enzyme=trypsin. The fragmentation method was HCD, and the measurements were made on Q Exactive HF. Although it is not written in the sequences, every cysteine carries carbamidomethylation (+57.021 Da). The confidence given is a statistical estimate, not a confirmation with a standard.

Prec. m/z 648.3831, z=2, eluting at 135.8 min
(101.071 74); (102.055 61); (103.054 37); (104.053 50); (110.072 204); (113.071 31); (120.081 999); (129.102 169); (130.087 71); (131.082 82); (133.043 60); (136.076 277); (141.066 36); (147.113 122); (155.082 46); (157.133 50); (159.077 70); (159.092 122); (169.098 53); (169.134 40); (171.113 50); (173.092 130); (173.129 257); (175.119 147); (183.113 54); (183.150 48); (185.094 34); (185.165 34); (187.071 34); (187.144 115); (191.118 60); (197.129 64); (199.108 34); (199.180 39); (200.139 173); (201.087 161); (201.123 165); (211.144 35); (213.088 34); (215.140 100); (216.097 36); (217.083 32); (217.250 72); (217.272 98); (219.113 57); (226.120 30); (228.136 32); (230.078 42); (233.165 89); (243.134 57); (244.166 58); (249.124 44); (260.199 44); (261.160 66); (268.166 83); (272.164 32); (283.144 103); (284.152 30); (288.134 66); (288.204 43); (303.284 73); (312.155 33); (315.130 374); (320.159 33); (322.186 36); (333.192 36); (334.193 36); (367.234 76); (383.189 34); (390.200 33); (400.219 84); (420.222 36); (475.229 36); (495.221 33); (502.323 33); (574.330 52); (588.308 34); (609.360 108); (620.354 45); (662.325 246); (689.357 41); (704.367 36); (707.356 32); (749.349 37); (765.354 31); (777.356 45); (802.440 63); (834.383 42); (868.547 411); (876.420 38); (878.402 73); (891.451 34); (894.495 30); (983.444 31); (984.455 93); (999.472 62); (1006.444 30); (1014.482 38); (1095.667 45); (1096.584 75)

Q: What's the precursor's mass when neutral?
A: It is 1294.752 Da, since (m/z − 1.00728) × 2 gives that value.

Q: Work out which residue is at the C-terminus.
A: Lysine, written K.

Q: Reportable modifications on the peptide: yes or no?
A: None to report.

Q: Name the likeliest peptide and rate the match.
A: AENIPAVVIEIK, probability 0.99

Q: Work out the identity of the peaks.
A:
| m/z | ion |
|---|---|
| 147.11 | y1 |
| 260.20 | y2 |
| 502.32 | y4 |
| 868.55 | y8 |
| 1095.67 | y10 |
| 201.09 | b2 |
| 315.13 | b3 |
| 129.10 | y1-H2O |
| 130.09 | y1-NH3 |
| 173.09 | a2 |
| 102.06 | E immonium |
Another precursor seems to contribute: FLELACDSQEDVDSWK [z=3] - b2 261.16, y2 333.19, b3 390.20, y3 420.22, y6 749.35, y8 1006.44